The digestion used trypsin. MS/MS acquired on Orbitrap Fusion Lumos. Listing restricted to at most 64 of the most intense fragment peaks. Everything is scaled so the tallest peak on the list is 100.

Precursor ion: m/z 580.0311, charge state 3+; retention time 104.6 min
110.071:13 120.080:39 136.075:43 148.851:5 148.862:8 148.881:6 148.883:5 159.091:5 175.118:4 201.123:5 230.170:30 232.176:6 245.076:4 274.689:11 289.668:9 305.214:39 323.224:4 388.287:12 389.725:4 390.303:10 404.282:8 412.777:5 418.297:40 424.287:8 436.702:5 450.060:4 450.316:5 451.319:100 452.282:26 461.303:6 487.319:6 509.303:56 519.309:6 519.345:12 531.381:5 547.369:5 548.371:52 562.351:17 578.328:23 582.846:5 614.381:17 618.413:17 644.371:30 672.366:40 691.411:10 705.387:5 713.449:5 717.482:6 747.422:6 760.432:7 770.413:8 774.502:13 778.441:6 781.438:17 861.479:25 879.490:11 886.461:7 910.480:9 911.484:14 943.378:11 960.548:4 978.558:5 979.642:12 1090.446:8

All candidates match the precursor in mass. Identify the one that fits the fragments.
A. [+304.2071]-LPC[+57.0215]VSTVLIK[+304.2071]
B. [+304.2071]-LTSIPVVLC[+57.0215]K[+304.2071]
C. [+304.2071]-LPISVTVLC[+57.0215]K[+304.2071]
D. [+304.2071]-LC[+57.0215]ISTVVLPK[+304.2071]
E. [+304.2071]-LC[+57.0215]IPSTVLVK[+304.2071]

D, sequence [+304.2071]-LC[+57.0215]ISTVVLPK[+304.2071].

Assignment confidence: very strong
Fragment assignments:
- y2++, 274.689
- cleaved tag, 305.214
- a1, 390.303
- b1, 418.297
- y1, 451.319
- y2, 548.371
- b2, 578.328
- b3, 691.411
- b4-H2O, 760.432
- b4, 778.441
- b5-H2O, 861.479
- b5, 879.490
- b6-H2O, 960.548
- b6, 978.558